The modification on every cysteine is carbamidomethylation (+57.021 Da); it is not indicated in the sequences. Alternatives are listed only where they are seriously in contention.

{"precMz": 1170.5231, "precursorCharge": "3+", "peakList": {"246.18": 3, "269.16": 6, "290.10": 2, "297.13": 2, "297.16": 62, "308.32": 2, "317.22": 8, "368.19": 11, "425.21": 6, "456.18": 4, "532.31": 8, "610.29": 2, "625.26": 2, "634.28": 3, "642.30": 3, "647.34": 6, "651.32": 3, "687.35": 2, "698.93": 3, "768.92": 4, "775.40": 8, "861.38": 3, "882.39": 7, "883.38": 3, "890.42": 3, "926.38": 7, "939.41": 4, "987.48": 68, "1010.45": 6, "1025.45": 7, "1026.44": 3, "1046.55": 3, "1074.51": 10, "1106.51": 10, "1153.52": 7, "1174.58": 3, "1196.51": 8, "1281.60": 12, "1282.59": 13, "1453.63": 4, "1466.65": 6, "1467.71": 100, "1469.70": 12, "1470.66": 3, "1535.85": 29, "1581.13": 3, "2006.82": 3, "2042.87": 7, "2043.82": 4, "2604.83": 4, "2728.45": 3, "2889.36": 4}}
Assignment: GAPAAGPESGSGAGEQAADTDSGTPAQPSPDQDSGAAVK (confidence 0.90)
PTMs: none
Formula: C141H221N43O62
Calculated mass: 3508.5462 Da
Explained intensity: 72%
Bonds covered: 17 of 38
Source protein: SPFH domain / Band 7 family protein (SRIMR7_26010, A0ABY3Z5P4)
Residues: 47-85
Measured neutral mass: 3508.547 Da
Termini: one end was not made by the enzyme
Order not shown by the fragments: G1-A4, P7-S11, G14-E15, Q16-A18, D19-T24, P25-P28, S34-A36, V38-K39
Fragment ions: 1467.71 -> y15, 987.48 -> y10, 297.16 -> b4, 1282.59 -> y13-NH3, 1281.60 -> y13-H2O, 368.19 -> b5, 1074.51 -> y11, 1196.51 -> b15, 532.31 -> y6, 775.40 -> y8, 317.22 -> y3, 2042.87 -> b24, 882.39 -> b11, 425.21 -> b6, 1010.45 -> b13, 1466.65 -> b18, 647.34 -> y7, 269.16 -> a4, 939.41 -> b12, 456.18 -> int(PDQD), 246.18 -> y2, 890.42 -> y9

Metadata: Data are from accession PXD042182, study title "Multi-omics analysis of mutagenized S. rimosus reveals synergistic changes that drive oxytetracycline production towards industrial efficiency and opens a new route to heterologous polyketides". Organism of origin: Streptomyces rimosus subsp. rimosus. Proteolysis: trypsin. The instrument was Q Exactive HF. The software merged each recognised isotope cluster into one peak at charge 1.